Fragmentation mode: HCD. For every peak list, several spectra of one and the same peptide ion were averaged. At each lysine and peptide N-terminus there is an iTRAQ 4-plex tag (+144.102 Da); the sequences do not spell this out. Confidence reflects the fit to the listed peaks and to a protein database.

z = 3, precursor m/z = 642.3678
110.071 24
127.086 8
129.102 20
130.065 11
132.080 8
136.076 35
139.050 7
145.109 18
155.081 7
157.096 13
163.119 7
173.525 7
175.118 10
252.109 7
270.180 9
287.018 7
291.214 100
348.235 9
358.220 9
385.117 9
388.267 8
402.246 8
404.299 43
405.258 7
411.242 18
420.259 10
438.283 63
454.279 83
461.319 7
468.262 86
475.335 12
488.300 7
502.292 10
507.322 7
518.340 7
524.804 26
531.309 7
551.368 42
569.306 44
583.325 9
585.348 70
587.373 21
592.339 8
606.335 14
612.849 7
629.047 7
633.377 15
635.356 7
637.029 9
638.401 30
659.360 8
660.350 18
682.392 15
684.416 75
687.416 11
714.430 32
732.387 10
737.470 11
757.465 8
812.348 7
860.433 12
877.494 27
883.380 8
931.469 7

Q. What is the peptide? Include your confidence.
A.
#1 NVLNVHNLYYIFK, 99%

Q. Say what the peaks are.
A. immonium H 110.07 | immonium Y 136.08 | cleaved tag 145.11 | internal HN 252.11 | y(1) 291.21 | b(2) 358.22 | b(6)++ 411.24 | y(2) 438.28 | b(3)-NH3 454.28 | b(7)++ 468.26 | b(8)++ 524.80 | y(3) 551.37 | b(4) 585.35 | b(9)++ 606.34 | b(5) 684.42 | y(4) 714.43 | y(5) 877.49

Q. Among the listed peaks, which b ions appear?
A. b2, b4, b5, b6, b7, b8 and b9.

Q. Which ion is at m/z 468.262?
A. The identity of the m/z 468.262 peak is b(7)++: the first 7 residues (NVLNVHN), charge 2+.

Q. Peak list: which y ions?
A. y1, y2, y3, y4 and y5.